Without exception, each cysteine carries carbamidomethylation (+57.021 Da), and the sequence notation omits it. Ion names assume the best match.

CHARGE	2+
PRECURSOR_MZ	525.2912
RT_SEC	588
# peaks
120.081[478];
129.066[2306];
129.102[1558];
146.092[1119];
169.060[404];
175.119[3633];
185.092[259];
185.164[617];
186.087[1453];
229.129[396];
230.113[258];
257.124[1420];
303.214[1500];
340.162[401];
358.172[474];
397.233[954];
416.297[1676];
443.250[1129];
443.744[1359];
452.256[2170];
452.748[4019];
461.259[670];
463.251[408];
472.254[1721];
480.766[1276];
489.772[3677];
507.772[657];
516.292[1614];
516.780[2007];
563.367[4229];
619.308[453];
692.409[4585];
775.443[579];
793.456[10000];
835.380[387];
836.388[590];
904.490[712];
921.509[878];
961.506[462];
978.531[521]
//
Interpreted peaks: 175.119 (y1 +R), 303.214 (y2 +K), 416.297 (y3 +L), 563.367 (y4 +F), 692.409 (y5 +E), 793.456 (y6 +T), 397.233 (y6^2), 921.509 (y7 +Q), 461.259 (y7^2), 978.531 (y8 +G), 489.772 (y8^2), 129.066 (b2 +AG), 257.124 (b3 +Q), 358.172 (b4 +T), 775.443 (y6-18), 904.490 (y7-17), 452.256 (y7-18^2), 452.748 (y7-17^2), 961.506 (y8-17), 480.766 (y8-18^2), 340.162 (b4-18), 229.129 (a3), 516.780 (prec-17^2), 186.087 (internal GQ), 230.113 (internal QT), 120.081 (Imm-F)
Top hit: AGQTEFLKR
Estimated confidence: 0.99
Monoisotopic mass: 1048.5665 Da
Precursor error: +1.2 ppm
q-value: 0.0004
Protein's organism: Stylophora pistillata

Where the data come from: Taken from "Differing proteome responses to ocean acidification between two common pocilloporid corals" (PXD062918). Material from Stylophora pistillata was analysed. The study asks how two pocilloporid corals, Stylophora pistillata and Pocillopora damicornis, adjust their proteomes to ocean acidification. Colonies were kept for about two months in seawater at control (~480 ppm), moderate (~940 ppm) or high (~2800 ppm) pCO2, and whole-body tissue was analysed by label-free quantitative proteomics with three or more replicates per species and treatment. Tissue lysed in 5% SDS buffer with grinding and sonication, reduced (DTT), alkylated (IAA), ethanol-precipitated, digested with trypsin, C18 SPE desalted; label-free LC-MS/MS on Q Exactive HF (P. damicornis) and Orbitrap Fusion Lumos. Recorded for this sample: material: whole body tissue; treatment: seawater pCO2 ~940 ppm; time: 62 days; medium: seawater at 28 C; method: Q Exactive HF, label-free. Digestion enzyme: trypsin. For these spectra the fragmentation method was HCD.